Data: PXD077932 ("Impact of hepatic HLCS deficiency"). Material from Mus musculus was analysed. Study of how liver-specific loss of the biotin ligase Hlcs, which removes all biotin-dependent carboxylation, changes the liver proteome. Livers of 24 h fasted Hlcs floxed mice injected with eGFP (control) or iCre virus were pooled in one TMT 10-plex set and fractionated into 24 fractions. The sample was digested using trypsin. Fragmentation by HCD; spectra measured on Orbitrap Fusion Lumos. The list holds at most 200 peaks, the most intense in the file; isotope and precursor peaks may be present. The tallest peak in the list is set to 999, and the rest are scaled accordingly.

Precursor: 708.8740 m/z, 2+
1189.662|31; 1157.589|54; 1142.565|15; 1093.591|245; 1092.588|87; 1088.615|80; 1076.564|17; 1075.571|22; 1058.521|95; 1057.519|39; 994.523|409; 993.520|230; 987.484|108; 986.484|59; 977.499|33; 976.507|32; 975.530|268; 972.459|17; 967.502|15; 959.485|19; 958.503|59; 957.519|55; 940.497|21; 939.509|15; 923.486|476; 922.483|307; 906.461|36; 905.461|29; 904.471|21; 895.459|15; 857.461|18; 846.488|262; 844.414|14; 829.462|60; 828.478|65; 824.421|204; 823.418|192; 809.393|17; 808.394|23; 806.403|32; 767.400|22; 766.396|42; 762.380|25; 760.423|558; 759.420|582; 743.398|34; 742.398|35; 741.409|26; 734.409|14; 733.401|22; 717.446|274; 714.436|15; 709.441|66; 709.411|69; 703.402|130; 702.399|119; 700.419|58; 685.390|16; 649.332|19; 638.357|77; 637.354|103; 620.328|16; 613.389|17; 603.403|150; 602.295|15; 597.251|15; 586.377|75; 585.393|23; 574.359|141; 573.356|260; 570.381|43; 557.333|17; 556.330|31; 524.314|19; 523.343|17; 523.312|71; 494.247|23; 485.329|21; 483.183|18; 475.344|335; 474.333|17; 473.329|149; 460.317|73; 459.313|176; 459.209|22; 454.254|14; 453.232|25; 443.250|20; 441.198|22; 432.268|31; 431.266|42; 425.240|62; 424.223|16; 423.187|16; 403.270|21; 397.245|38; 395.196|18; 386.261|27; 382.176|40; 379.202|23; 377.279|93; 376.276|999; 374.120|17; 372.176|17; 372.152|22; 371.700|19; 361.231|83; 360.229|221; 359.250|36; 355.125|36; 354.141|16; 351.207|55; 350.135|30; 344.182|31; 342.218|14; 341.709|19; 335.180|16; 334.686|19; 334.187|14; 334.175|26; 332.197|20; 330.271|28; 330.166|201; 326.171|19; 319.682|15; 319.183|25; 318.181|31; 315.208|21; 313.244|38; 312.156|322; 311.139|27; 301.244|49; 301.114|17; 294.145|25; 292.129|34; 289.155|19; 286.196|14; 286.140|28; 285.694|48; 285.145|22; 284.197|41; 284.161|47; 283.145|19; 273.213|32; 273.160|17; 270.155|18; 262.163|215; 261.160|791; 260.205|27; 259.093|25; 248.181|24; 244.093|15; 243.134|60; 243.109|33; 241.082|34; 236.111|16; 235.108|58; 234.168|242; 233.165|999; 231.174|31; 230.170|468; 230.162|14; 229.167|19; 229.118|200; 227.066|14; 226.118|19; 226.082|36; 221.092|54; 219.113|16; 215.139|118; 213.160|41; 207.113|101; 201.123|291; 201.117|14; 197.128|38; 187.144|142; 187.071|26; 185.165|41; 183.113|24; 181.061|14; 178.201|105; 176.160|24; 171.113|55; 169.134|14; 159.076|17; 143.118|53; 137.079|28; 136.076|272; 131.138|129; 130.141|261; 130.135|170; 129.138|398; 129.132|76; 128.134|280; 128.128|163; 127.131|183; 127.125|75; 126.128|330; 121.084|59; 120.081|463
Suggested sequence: FIVAYGENM[+15.9949]K[+229.1629] [99%]
Elemental formula: C62[13C]4H102N13[15N]O18S
Calculated mass: 1415.7322 Da
Error: +0.9 ppm
Explained intensity: 57%
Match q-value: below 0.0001
Assigned peaks:
F immonium 120.081
F immonium isotope 121.084
reporter 126.128
reporter 127.125
reporter 127.131
reporter 128.128
reporter 128.134
reporter 129.132
reporter 129.138
reporter 130.135
reporter 130.141
reporter 131.138
Y immonium 136.076
Y immonium isotope 137.079
tag ion 230.170
tag ion isotope 231.174
a2 233.165
a2 isotope 234.168
b2 261.160
b2 isotope 262.163
internal IVA 284.197
internal AYG 292.129
internal GEN 301.114
internal VAY 334.175
b3-18 342.218
internal YGE 350.135
y1-17 359.250
b3 360.229
b3 isotope 361.231
y1 376.276
y1 isotope 377.279
a4 403.270
b4 431.266
y2-64 459.313
y2-64 isotope 460.317
y2 523.312
y2 isotope 524.314
y3-64 573.356
y3-64 isotope 574.359
y3-17 620.328
y3 637.354
y3 isotope 638.357
y4-64 702.399
y5-64 759.420
y5-64 isotope 760.423
b7-18 762.380
y4 766.396
y4 isotope 767.400
y5 823.418
y5 isotope 824.421
y6-64 922.483
y6 986.484
y7-64 993.520
y7 1057.519
y8-64 1092.588